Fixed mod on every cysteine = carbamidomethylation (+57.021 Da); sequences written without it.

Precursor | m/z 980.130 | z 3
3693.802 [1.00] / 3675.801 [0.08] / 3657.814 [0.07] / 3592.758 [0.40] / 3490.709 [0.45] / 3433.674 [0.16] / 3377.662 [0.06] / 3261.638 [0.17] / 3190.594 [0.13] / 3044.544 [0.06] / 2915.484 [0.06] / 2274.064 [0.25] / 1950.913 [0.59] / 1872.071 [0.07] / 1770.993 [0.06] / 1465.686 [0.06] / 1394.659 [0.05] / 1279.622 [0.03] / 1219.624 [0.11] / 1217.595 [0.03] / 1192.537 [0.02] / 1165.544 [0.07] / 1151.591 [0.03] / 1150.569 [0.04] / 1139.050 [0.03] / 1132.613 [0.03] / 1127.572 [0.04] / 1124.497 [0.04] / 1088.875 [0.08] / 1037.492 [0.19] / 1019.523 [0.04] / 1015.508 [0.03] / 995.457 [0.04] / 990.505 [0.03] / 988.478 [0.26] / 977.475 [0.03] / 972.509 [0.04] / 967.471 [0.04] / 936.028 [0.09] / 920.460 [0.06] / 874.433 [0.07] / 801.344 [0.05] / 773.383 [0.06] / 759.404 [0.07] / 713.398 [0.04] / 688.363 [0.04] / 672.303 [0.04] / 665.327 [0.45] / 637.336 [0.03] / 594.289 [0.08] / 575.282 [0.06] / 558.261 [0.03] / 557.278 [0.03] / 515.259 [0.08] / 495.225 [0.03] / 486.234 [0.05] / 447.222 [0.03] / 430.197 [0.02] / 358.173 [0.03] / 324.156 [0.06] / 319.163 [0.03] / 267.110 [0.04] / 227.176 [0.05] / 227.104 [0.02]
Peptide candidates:
- HELDVAPPEPPYQADEIYDALQQGDK: near certain
Modifications: none | Theoretical neutral mass: 2937.3668 Da | Explained intensity: 40% | Bonds covered: 16 of 25 | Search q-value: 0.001 | Precursor neutral mass: 2937.368 Da | Order not shown by the fragments: H1-E2, L3-D4, P7-E9, P10-Q13, G24-K26
Annotation:
267.110,b_2
319.163,y_3
324.156,PPE internal
430.197,y_4-NH3
447.222,y_4
486.234,PPYQ internal
495.225,b_4
557.278,y_5-H2O
558.261,y_5-NH3
575.282,y_5
594.289,b_5
637.336,a_6
665.327,b_6
672.303,PPYQAD internal
688.363,y_6
759.404,y_7
874.433,y_8
988.478,b_9
1037.492,y_9
1150.569,y_10
1279.622,y_11
1394.659,y_12
1465.686,y_13
1950.913,y_17
2274.064,y_20

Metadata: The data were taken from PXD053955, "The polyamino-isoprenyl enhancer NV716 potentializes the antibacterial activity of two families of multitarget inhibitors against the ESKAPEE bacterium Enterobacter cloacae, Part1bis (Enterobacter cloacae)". organism=Enterobacter cloacae. The sample: strain: ATCC 23355; material: cell lysate; extract: streptavidin enrichment of click-labelled proteins. Cleaved with trypsin. Instrument used: Q Exactive Plus. Note that fragments of known charge are reported as if singly charged.